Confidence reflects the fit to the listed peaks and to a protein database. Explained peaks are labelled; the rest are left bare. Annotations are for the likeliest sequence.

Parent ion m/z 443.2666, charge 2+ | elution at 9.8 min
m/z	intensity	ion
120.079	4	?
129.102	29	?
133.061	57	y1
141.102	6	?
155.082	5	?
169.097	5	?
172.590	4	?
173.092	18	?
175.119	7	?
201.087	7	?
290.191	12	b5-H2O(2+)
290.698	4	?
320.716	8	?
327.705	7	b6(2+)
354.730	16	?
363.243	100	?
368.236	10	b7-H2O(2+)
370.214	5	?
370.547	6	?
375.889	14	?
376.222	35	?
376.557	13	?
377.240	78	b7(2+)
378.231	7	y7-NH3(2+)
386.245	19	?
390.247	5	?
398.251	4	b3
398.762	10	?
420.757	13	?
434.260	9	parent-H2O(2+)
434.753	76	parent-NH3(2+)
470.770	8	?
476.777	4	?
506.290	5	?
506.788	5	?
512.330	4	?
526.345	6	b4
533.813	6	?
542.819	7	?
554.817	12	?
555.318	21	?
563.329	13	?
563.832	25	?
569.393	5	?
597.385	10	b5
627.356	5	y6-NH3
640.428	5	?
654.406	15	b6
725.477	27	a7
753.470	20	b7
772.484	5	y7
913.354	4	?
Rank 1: [Acetyl]-AKRKAGVN
Certainty: very high, 99%
Modifications: acetylation on the N-terminus
Precursor mass error: -0.6 ppm
Intensity explained: 43%
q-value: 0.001
Protein: Zinc finger CCHC domain-containing protein 8 homolog (LOC113491755, A0A7E5V8V2)
Observed mass: 884.519 Da

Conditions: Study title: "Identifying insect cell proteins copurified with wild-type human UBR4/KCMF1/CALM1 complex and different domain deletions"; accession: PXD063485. Organism(s): Trichoplusia ni. The sample: strain: High Five cells; material: purified recombinant human UBR4/KCMF1/CALM1 complex with copurified insect proteins; extract: HisTrap affinity and size-exclusion purification. Proteins were digested with Asp-N. Measured on Orbitrap Exploris 480 (HCD).